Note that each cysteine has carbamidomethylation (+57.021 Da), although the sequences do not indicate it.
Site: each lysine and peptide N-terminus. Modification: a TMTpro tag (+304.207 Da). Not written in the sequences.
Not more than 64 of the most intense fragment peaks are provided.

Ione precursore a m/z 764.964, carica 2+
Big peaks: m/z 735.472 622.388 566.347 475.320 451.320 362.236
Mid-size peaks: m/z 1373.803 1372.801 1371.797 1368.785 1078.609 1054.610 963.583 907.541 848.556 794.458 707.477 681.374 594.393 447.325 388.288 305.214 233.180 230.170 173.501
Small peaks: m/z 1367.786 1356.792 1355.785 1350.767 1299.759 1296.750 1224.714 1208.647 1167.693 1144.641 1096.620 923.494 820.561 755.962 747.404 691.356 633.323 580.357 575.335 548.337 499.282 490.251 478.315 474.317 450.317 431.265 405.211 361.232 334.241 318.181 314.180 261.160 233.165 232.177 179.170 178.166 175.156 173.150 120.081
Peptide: GLFIIDDK [tentative, 50%] or GLFLIDDK [tentative, 50%]
Leucine and isoleucine cannot be told apart here.
Observed mass: 1527.913 Da
What each peak is (top candidate): 622.39 b3; 451.32 y1; 735.47 b4; 475.32 b2; 566.35 y2; 362.24 b1; 681.37 y3; 305.21 cleaved tag; 794.46 y4; 848.56 b5; 963.58 b6; 447.33 a2; 594.39 a3; 1078.61 b7; 907.54 y5; 707.48 a4; 1054.61 y6; 261.16 int LF; 1167.69 y7; 820.56 a5; 233.17 int LF-CO; 334.24 a1; 755.96 precursor-H2O++; 548.34 y2-H2O; 120.08 F immonium

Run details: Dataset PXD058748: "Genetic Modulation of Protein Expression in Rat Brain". Sample origin: Rattus norvegicus. The sample: material: whole brain. The digesting enzyme was trypsin. For these measurements the instrument was Orbitrap Fusion and fragmentation was done by HCD.